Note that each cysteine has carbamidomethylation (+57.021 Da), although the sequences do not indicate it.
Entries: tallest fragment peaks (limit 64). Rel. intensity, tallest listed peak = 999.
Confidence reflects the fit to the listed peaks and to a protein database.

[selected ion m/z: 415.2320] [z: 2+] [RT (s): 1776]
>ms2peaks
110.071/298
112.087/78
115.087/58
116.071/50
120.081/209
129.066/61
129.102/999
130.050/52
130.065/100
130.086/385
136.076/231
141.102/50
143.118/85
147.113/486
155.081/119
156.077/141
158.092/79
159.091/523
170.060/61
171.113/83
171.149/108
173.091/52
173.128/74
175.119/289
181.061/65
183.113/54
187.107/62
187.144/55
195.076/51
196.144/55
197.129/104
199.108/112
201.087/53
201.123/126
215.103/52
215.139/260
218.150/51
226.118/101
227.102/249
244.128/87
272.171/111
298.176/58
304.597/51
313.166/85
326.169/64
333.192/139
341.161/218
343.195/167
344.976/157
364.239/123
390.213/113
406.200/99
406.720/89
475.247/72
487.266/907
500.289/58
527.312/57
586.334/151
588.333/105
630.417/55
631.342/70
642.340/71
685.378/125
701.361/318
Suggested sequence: KDVPGWK (confidence 99%)
Molecular formula: C39H60N10O10 | Error: +0.1 ppm | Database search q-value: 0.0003 | Specificity: one end was not made by the enzyme | Stretches of unproven order: none
Ions assigned: y1 (147.113), y2 (333.192), y3 (390.213), y4 (487.266), y5 (586.334), y6 (701.361), b2 (244.128), b3 (343.195), y1-H2O (129.102), y1-NH3 (130.086), b2-H2O (226.118), b2-NH3 (227.102), b3-NH3 (326.169), precursor-NH3^2+ (406.720), internal PGW (341.161), W immonium (159.091)

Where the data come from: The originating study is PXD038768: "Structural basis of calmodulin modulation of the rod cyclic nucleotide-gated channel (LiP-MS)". In terms of species, the sample is from Bos taurus. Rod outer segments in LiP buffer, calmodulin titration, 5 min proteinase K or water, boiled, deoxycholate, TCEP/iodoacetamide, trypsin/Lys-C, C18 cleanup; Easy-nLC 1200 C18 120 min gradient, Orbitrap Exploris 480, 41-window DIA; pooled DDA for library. Experimental condition: material: rod outer segment membranes. The proteins underwent trypsin digestion. Mass spectrometer: Orbitrap Exploris 480. Fragmentation method: HCD.